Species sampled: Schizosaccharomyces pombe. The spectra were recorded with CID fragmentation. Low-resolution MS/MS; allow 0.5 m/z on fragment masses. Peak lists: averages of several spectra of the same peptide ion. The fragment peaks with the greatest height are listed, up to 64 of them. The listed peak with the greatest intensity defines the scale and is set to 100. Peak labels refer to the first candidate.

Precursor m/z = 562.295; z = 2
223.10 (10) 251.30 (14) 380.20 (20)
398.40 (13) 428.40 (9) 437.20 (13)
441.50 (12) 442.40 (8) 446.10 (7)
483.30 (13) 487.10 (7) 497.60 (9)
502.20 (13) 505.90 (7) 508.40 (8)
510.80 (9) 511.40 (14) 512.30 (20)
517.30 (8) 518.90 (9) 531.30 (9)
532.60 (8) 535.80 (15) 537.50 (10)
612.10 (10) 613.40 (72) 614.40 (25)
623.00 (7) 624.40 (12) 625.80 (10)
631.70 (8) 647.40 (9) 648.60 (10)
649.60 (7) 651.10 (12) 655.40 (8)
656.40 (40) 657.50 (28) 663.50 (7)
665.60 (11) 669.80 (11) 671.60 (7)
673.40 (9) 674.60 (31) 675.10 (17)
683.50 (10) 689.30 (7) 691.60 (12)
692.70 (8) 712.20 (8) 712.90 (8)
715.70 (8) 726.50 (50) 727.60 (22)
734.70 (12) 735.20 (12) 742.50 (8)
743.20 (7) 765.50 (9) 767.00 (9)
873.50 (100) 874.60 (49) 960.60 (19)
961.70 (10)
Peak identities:
* 441.50 = y3
* 512.30 = y4
* 613.40 = y5
* 726.50 = y6
* 873.50 = y7
* 960.60 = y8
* 251.30 = b2
* 398.40 = b3
* 511.40 = b4
* 683.50 = b6
* 380.20 = b3-H2O
* 223.10 = a2
* 614.40 = y5 isotope
* 727.60 = y6 isotope
* 874.60 = y7 isotope
* 961.70 = y8 isotope
Likeliest peptide: YSFLTAFFK (0.99)
Mods: none
Molecular formula: C58H78N10O13
Matched intensity: 47%
Protein: Uncharacterized protein C895.08c (SPCC895.08c, O94535)
Species: Schizosaccharomyces pombe
Residues whose order the peaks leave open: F7-K9